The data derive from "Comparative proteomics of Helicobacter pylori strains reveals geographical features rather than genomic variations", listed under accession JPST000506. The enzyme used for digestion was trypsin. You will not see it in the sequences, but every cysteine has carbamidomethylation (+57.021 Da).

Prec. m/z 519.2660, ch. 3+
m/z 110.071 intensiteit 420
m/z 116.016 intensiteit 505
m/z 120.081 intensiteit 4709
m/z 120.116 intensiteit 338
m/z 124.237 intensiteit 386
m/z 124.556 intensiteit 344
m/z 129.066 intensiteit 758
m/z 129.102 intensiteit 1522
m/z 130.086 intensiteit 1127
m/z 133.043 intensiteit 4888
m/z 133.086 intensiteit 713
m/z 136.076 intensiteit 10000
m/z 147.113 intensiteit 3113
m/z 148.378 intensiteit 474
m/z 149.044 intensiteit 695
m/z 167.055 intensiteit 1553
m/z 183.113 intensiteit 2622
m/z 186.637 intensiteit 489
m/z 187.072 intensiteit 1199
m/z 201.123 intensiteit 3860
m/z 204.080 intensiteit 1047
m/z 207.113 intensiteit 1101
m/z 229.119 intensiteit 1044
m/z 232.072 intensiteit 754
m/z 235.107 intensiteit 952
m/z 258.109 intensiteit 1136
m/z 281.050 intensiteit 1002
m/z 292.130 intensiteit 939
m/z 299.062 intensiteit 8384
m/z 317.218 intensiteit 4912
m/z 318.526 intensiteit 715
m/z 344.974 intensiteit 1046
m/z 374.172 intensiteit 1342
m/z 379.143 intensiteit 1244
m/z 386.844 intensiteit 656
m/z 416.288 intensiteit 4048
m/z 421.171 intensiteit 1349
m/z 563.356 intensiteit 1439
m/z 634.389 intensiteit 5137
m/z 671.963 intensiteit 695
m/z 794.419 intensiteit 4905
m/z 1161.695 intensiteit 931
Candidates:
* EVYAGEICAFVGLK [firm]
PTMs: only the fixed ones
Error: +0.6 ppm
Matched intensity: 74%
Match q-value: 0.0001
Neutral mass: 1554.776 Da
Order not shown by the fragments: E1-V2, Y3-I7, G12-L13
Annotated peaks:
Imm-Y 136.076
y6 634.389
y3 317.218
y7 794.419
Imm-C(cam) 133.043
Imm-F 120.081
y4 416.288
a2 201.123
y1 147.113
y1-H2O 129.102
y5 563.356
YAGE internal 421.171
b3-H2O 374.172
CAF internal 379.143
GE internal 187.072
AGE internal 258.109
y1-NH3 130.086
YA-CO internal 207.113
CA-CO internal 204.080
b2 229.119
YA internal 235.107
YAG internal 292.130
AG internal 129.066
CA internal 232.072